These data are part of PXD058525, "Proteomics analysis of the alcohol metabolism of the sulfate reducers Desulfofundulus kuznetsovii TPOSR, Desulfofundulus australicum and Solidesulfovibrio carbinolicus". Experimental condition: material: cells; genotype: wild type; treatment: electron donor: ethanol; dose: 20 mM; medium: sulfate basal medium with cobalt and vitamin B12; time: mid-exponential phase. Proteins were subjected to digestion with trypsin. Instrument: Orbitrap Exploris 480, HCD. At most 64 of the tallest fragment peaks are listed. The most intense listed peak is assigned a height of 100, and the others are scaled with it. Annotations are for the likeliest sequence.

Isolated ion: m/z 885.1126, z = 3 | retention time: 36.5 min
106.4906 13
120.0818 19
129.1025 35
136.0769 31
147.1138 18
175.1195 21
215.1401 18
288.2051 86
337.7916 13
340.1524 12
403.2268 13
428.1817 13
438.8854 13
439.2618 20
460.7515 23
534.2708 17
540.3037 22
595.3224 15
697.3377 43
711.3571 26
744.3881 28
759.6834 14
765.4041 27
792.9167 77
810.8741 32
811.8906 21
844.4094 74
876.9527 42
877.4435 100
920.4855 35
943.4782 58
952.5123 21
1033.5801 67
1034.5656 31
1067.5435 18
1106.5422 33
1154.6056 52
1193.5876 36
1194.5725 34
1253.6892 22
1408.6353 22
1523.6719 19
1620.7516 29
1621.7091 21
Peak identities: y1 +R 175.1195 | y2 +I 288.2051 | y3 +D 403.2268 | y4 +M 534.2708 | y5 +Y 697.3377 | y6 +F 844.4094 | y7 +V 943.4782 | y8 +Y 1106.5422 | y9 +S 1193.5876 | y11 +SQ 1408.6353 | y12 +D 1523.6719 | y13 +P 1620.7516 | y13 2+ 810.8741 | b4 439.2618 | b5 +T 540.3037 | b8 +KDH 920.4855 | b8 2+ 460.7515 | b9 +I 1033.5801 | b7-H2O 765.4041 | internal-TI 215.1401 | internal-PDSQ 428.1817 | Imm-F 120.0818 | Imm-Y 136.0769
Sequence: (-17.03)-QTILTKDHIPDSQSYVFYMDIR
Certainty: firm, 99%
PTMs: cyclisation to pyroglutamate on the N-terminus | Calculated monoisotopic mass: 2652.2894 Da | Intensity explained: 55% | Bonds covered: 15 of 21 | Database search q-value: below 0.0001 | Source protein: Disulfide reductase (C3Y92_00565, A0A4P6HJ47) | Location: 412-433 | Precursor neutral mass: 2652.316 Da | Residues whose order the peaks leave open: Q1-L4, K6-H8, S12-Q13